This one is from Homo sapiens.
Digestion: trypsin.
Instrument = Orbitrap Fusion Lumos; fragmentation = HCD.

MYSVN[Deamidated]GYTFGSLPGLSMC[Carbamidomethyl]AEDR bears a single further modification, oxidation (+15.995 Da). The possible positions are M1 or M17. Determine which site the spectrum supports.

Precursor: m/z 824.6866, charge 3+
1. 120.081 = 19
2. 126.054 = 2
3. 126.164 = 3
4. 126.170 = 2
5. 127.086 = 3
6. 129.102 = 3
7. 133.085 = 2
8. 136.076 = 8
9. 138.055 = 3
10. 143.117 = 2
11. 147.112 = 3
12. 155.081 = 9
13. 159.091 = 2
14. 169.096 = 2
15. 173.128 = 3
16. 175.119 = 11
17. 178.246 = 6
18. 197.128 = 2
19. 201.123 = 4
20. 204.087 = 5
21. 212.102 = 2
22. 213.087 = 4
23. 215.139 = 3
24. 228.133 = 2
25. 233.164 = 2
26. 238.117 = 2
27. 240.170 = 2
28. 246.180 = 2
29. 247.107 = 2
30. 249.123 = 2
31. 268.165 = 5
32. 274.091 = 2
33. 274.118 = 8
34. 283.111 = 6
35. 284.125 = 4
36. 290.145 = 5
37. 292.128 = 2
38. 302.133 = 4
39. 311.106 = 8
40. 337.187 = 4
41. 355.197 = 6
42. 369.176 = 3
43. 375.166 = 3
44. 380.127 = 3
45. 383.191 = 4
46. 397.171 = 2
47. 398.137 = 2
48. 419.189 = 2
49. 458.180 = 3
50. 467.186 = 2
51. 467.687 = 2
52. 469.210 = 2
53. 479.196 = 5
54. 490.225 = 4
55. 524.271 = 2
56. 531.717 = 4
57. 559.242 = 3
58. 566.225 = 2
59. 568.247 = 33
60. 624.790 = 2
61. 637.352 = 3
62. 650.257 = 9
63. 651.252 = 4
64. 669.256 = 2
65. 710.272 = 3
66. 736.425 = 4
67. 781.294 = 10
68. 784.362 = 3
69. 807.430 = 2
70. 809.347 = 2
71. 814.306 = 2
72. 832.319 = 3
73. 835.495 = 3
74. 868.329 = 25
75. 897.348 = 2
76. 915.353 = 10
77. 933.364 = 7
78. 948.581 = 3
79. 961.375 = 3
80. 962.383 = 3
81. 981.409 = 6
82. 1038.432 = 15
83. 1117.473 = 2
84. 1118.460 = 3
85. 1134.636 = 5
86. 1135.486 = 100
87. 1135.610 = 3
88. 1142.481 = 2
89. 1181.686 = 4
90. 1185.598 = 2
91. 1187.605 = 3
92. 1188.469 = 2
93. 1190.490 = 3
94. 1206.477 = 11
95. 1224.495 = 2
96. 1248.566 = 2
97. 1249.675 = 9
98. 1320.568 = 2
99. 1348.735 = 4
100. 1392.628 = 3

The modified residue is M1: M[Oxidation]YSVN[Deamidated]GYTFGSLPGLSMC[Carbamidomethyl]AEDR. Agreement with y10(2+) at 568.247, y7 at 868.329 and y10 at 1135.486 is found for M1 but not for M17.

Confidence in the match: 0.95
Marked peaks: [(1135.486, "y10"), (568.247, "y10(2+)"), (868.329, "y7"), (120.081, "immonium F"), (1038.432, "y9"), (175.119, "y1"), (1206.477, "b11-H2O"), (781.294, "y6"), (915.353, "b8-H2O"), (650.257, "y5"), (155.081, "internal-PG"), (311.106, "b2"), (136.076, "immonium Y"), (274.118, "internal-FGS-H2O"), (933.364, "b8"), (355.197, "internal-GSLP"), (283.111, "a2"), (981.409, "y8"), (268.165, "internal-LPG"), (479.196, "b4-H2O"), (290.145, "y2"), (284.125, "internal-SVN[Deamidated]-H2O"), (302.133, "internal-SVN[Deamidated]"), (490.225, "y4"), (201.123, "internal-SL"), (1118.460, "y10-NH3"), (832.319, "b7"), (173.128, "internal-SL-CO"), (559.242, "y10-H2O(2+)"), (127.086, "internal-PG-CO"), (380.127, "b3-H2O"), (1392.628, "y13"), (398.137, "b3"), (814.306, "b7-H2O"), (1117.473, "y10-H2O"), (419.189, "y3"), (669.256, "b6"), (1224.495, "b11"), (249.123, "internal-TF"), (624.790, "y11(2+)"), (469.210, "internal-GYTF"), (247.107, "b2-CH4SO"), (292.128, "internal-FGS"), (1248.566, "y11")]